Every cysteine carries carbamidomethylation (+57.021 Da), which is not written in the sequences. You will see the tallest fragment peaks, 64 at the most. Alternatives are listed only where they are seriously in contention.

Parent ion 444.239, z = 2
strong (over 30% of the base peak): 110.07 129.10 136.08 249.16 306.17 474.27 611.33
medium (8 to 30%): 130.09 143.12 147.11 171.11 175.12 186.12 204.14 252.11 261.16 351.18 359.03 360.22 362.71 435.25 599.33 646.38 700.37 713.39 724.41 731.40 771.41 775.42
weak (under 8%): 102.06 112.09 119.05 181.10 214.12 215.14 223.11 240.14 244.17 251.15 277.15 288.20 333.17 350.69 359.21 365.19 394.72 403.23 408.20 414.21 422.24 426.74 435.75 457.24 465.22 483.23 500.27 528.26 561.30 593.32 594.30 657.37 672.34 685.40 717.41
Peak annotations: 110.07: imm(H) | 129.10: y1-H2O | 130.09: y1-NH3 | 136.08: imm(Y) | 147.11: y1 | 186.12: y2-H2O | 204.14: y2 | 214.12: internal NV | 249.16: a2 | 251.15: internal LH | 252.11: internal HN | 261.16: y3 | 277.15: b2 | 306.17: y6^2 | 351.18: internal HNV | 360.22: y4 | 362.71: y7^2 | 365.19: internal LHN | 408.20: internal HNVG | 414.21: b3 | 457.24: y5-NH3 | 474.27: y5 | 528.26: b4 | 594.30: y6-NH3 | 611.33: y6 | 724.41: y7
Interpretation: YLHNVGGK
Confidence: very strong
Mods: none; Chemical formula: C40H62N12O11; Cleavages seen: 7 of 7

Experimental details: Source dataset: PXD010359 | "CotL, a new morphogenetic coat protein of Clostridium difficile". In terms of species, the sample is from Clostridioides difficile 630. Spore protein pellets in 8 M urea/100 mM NH4HCO3, sonicated, reduced (TCEP), alkylated (iodoacetamide), digested with Lys-C then trypsin, C18 desalted; nLC-1000 coupled to Q Exactive HF, DDA. Sample details: strain: 630; material: spores; extract: total spore proteins, urea 8 M. Digestion was done with trypsin. Setup: Q Exactive HF, HCD.